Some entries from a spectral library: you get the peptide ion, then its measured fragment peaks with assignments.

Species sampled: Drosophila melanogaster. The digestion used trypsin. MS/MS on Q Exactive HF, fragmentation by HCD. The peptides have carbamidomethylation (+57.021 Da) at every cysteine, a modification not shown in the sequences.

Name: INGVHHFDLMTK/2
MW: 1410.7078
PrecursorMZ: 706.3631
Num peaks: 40
110.072 128 H immonium
120.081 74 F immonium
129.102 220 y1-H2O
130.087 105 y1-NH3
136.076 121
147.113 196 y1
170.118 199
175.119 171
185.165 275
200.139 88 a2
204.134 29
213.160 92
215.139 31
219.912 78
219.939 185
228.135 29 b2
244.166 80
248.160 107 y2
285.156 65 b3
377.200 32
389.221 29
424.767 119
476.270 29
492.284 29 y4
575.281 30
575.777 58
590.285 97 y5-NH3
603.299 60
603.794 75
612.304 999
649.815 31 y11++
688.403 64
730.374 85
883.400 110
891.436 88 y7
920.442 75 b8
1012.442 242
1028.487 56 y8
1049.482 61
1125.516 33
Estimated confidence: 99%